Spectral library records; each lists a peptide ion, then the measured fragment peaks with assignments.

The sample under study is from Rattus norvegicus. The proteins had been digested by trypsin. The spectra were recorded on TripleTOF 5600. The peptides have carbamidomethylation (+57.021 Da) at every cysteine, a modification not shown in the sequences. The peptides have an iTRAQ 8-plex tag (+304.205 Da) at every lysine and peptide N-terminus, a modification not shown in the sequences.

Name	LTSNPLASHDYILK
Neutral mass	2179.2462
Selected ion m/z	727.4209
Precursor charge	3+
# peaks
[110.073 70] immonium H;
[141.093 35];
[143.103 36];
[163.103 50];
[175.117 40];
[201.182 100];
[203.184 68];
[205.194 30];
[211.138 50];
[219.196 84];
[221.195 32];
[249.149 45];
[253.096 40];
[255.158 27];
[303.158 32];
[304.220 20];
[305.217 36];
[323.225 33];
[331.147 20];
[366.169 20];
[368.227 27];
[383.124 20];
[386.171 22];
[390.295 20] a(1)+;
[398.145 30];
[411.165 30];
[418.283 81];
[418.302 59] b(1)+;
[420.236 89];
[425.257 20];
[451.298 45];
[451.313 90] y(1)+;
[451.340 35];
[472.214 20];
[501.331 26] b(2)-H2O+;
[519.339 35] b(2)+;
[540.283 25];
[564.233 20];
[564.403 74] y(2)+;
[588.352 30] b(3)-H2O+;
[606.371 33] b(3)+;
[618.289 20];
[620.344 40];
[670.860 30] b(10)++;
[677.490 35] y(3)+;
[681.312 22];
[702.399 48] b(4)-H2O+;
[707.398 23];
[719.387 20];
[720.399 95];
[720.438 74];
[730.913 25] y(10)++;
[752.376 35] b(11)++;
[817.493 21];
[840.525 20];
[896.474 17];
[930.511 31];
[955.571 55] y(5)+;
[979.502 22];
[1001.580 40] b(7)+;
[1034.583 15];
[1149.578 41];
[1149.659 20];
[1187.620 17]
Conf.: firm, 99%

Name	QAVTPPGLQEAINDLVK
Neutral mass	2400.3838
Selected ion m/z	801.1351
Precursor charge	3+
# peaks
[110.079 17];
[136.077 21];
[141.100 15];
[145.107 13];
[147.107 22];
[195.109 16];
[199.110 15];
[201.174 21];
[201.186 68];
[203.188 29];
[205.192 15];
[219.191 41];
[221.196 19];
[240.099 16];
[241.090 12];
[253.081 13];
[255.082 14];
[257.087 21];
[258.100 28];
[259.095 100];
[261.090 13];
[261.111 21];
[286.139 13];
[305.210 23] tag ion;
[326.139 19];
[335.196 14];
[337.219 22];
[343.176 14];
[346.171 15];
[362.228 23];
[365.214 21] int(PPGL);
[396.218 28] int(PGLQ);
[405.267 21] a(1)+;
[418.298 13];
[420.230 16];
[420.247 15];
[433.263 35] b(1)+;
[433.288 13];
[451.313 77] y(1)+;
[468.240 12];
[477.146 15];
[493.283 24];
[504.303 45] b(2)+;
[550.397 26] y(2)+;
[561.354 13];
[562.354 13];
[575.381 16] a(3)+;
[594.325 14];
[603.359 15] y(8)++;
[603.388 45] b(3)+;
[622.317 24] int(PPGLQE);
[660.381 16];
[663.452 15];
[671.326 13];
[686.411 36] b(4)-H2O+;
[704.415 77] b(4)+;
[705.437 16];
[778.509 17] y(4)+;
[839.516 20];
[892.513 16];
[892.556 13] y(5)+;
[955.535 26] b(7)+;
[1325.730 16] b(10)+;
[1600.903 11] y(12)+
Conf.: firm, 99%